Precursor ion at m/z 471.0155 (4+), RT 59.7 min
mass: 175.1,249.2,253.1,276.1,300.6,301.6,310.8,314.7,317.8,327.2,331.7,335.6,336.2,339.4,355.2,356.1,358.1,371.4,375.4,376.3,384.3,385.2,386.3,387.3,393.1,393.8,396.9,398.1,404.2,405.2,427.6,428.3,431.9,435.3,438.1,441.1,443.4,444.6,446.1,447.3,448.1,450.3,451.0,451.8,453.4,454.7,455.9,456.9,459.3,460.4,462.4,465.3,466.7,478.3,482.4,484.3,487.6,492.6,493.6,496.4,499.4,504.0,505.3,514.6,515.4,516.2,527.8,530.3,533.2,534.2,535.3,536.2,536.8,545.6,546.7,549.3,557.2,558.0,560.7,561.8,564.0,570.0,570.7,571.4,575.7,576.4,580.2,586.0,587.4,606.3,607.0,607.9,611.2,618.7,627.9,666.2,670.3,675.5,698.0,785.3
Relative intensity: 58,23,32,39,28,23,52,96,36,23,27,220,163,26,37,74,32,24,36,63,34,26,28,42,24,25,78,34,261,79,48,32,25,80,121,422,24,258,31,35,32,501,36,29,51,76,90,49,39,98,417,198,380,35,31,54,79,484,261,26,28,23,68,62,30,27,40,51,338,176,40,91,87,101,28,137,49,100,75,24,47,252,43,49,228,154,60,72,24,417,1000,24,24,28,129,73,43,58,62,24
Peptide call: (+229.16)-RLELLELDHEQTR, probability 99%
Mods: a TMT 6/10/11-plex tag on the N-terminus
Formula: C78[13C]4H138N23[15N]O26
Theoretical neutral mass: 1880.0319 Da
Error: +0.5 ppm
Intensity explained: 26%
Bonds covered: 8 of 12
Protein match: Protein bicaudal D homolog 2 (BICD2, Q8TD16)
Location: 795-807
Organism: Homo sapiens
Cleavage: one end was not made by the enzyme
Peak annotations: b6++ 492.6; b8++ 606.3; precursor-H2O++++ 466.7; y4 533.2; y3 404.2; y5++ 335.6; b7++ 549.3; b3++ 314.7; b11+++ 536.2; y3 13C 405.2; y1 175.1; y5 670.3; y2 276.1; y6 785.3

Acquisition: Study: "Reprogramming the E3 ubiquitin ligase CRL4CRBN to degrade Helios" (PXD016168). Taxonomy: Homo sapiens. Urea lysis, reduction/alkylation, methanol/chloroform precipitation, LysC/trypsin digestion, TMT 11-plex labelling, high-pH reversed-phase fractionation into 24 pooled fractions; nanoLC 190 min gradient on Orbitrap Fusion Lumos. The sample: run type: fraction series; strain: Jurkat; material: cells; health: T-cell acute lymphoblastic leukemia cell line; time: 4 hours; tmt channels: vehicle (DMSO) x3, ALV1 1 µM, ALV2 1 µM; fraction: 6. Protein cleavage by trypsin. Fragment spectra were generated by CID and measured on Orbitrap Fusion Lumos. Fragments were measured at unit resolution, so match them within 0.5 m/z.